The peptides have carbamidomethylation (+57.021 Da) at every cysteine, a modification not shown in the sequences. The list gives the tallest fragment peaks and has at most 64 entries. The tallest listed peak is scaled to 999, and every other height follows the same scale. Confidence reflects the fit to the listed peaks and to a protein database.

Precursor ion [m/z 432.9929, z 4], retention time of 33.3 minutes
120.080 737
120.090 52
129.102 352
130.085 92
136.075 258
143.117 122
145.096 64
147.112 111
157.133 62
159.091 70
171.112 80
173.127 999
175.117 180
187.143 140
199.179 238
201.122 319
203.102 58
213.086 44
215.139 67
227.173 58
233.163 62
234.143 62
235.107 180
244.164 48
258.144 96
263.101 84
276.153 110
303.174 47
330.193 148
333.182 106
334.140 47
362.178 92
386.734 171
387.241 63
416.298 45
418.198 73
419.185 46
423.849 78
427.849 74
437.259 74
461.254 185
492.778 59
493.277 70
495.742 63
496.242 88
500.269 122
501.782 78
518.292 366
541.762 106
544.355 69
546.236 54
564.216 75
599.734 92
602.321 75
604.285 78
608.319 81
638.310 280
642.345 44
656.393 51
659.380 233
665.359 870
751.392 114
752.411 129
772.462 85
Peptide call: KIEELNETIDQLKR, 0.90
PTMs: none
Chemical formula: C74H129N21O26
Monoisotopic mass: 1727.9418 Da
Backbone bonds with an ion: 8 of 13
Source protein: Non-muscle myosin heavy chain II (nmy-2, Q22869)
Species: Caenorhabditis elegans
Precursor neutral mass: 1727.942 Da
Assignments:
ion	m/z
y5	659.380
y1	175.117
y6++	386.734
y5++	330.193
b4	500.269
y6	772.462
y8++	501.782
y7++	437.259
y8-H2O++ isotope	493.277
y4	544.355
y8-H2O++	492.778
y3	416.298
y5-NH3	642.345

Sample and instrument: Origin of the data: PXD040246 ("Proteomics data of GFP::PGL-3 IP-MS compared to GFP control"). Organism: Caenorhabditis elegans. Conditions of this sample: material: embryos; treatment: heat stress (26 °C); extract: GFP-Trap immunoprecipitation. Proteolysis was carried out with trypsin. The instrument was Orbitrap Exploris 480, and the fragmentation method was HCD.